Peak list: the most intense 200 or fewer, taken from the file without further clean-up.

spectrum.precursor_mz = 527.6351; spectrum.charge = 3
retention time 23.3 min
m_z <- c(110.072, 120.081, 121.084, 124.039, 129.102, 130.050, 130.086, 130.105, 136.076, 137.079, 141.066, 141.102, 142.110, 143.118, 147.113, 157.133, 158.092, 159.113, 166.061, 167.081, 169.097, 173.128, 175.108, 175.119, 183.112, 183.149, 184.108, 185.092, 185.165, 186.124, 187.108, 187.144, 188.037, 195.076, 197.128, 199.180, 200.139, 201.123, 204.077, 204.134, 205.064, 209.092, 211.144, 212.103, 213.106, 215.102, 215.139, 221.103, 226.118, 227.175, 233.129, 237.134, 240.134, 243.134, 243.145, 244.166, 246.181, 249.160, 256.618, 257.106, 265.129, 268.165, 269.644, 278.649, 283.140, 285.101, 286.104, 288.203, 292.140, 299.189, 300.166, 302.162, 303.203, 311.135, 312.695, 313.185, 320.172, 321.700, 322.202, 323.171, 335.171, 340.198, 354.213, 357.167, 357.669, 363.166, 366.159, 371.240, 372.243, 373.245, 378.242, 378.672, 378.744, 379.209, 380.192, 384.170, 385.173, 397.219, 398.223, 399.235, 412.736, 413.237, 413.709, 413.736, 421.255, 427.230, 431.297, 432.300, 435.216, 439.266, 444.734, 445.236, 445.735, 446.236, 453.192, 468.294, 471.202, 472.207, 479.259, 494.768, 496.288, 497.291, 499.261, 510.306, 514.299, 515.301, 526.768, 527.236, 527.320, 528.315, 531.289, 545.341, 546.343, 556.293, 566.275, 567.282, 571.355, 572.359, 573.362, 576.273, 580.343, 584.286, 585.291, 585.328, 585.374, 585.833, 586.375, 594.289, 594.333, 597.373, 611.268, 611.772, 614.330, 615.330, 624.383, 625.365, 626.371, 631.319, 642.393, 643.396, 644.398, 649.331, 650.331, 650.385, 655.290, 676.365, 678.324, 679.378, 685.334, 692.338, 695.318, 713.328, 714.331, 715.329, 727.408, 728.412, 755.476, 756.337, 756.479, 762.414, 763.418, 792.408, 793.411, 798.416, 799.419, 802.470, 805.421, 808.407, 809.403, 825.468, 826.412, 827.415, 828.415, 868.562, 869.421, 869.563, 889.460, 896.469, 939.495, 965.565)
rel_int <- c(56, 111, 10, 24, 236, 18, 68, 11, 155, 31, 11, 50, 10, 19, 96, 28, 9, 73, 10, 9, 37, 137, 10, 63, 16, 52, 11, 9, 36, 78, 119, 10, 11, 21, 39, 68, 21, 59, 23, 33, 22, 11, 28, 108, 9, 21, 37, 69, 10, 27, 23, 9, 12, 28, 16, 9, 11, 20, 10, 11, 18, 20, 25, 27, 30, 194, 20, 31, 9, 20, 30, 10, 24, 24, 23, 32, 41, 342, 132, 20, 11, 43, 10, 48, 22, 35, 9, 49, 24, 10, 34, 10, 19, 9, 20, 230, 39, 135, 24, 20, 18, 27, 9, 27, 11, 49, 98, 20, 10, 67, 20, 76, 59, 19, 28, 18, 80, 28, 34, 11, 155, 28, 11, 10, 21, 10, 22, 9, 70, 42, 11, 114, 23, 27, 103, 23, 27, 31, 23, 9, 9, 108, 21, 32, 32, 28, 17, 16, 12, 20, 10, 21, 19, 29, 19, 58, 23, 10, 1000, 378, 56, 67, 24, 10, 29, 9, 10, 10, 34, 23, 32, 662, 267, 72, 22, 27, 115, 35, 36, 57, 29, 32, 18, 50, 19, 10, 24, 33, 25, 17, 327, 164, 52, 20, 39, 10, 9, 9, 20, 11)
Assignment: M[+15.9949]HVSIEILPNK[+57.0215]VK
ID confidence: about even, 45%
Next best: M[+15.9949]HVSIEILPNKVK[+57.0215] - less likely, 20%
Annotation, taking the likeliest candidate: 642.39 y5, 713.33 b6, 643.40 y5 13C, 321.70 y5++, 826.41 b7, 714.33 b6 13C, 129.10 y1-H2O, 384.17 b3, 285.10 b2, 827.42 b7 13C, 496.29 PNK[+57.0215]V internal, 173.13 SI-CO internal, 397.22 PNK[+57.0215] internal, 322.20 y5++ 13C, 187.11 VS internal, 755.48 y6, 545.34 y4, 584.29 b5, 212.10 PN internal, 566.28 b5-H2O, 431.30 y3, 147.11 y1, 471.20 b4, 159.11 VS-CO internal, 715.33 b6 13C2, 221.10 b2-CH4SO, 130.09 y1-NH3, 199.18 IL-CO internal, 649.33 b6-CH4SO, 201.12 SI internal, 625.37 y5-NH3, 762.41 b7-CH4SO, 644.40 y5 13C2, 110.07 imm(H), 183.15 LP-CO internal, 828.42 b7 13C2, 798.42 a7, 357.17 b6++, 320.17 b3-CH4SO, 385.17 b3 13C, 215.14 IE-CO internal, 169.10 VS-H2O internal, 756.48 y6 13C, 685.33 a6, 378.24 y6++, 808.41 b7-H2O, 313.19 y5-NH3++, 695.32 b6-H2O, 300.17 NK[+57.0215] internal, 763.42 b7-CH4SO 13C, 211.14 LP internal, 472.21 b4 13C, 453.19 b4-H2O, 243.13 IE internal, 497.29 PNK[+57.0215]V internal 13C, 227.18 IL internal, 556.29 a5, 809.40 b7-H2O 13C, 650.33 b6-CH4SO 13C, 398.22 PNK[+57.0215] internal 13C, 546.34 y4 13C, 626.37 y5-NH3 13C, 567.28 b5-H2O 13C, 357.67 b6++ 13C, 585.29 b5 13C, 432.30 y3 13C, 868.56 y7, 939.50 b8, 399.24 NK[+57.0215]V internal, 286.10 b2 13C, 799.42 a7 13C, 378.74 y6++ 13C, 183.11 SI-H2O internal, 184.11 PN-CO internal, 246.18 y2, 130.11 y1-H2O 13C, 257.11 a2, 869.56 y7 13C, 510.31 LPNK[+57.0215] internal, 413.71 b7++, 237.13 HV internal, 213.11 PN internal 13C, 366.16 b3-H2O

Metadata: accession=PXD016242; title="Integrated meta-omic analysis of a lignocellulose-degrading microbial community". Experimental condition: organism: SEM1b microbial consortium (Ruminiclostridium thermocellum, Coprothermobacter proteolyticus, Methanothermobacter thermautotrophicus and others); material: cells from culture; medium: spruce cellulose medium; time: 23 h. Proteins were cut into peptides with trypsin. Fragment spectra were generated by HCD and measured on Q Exactive.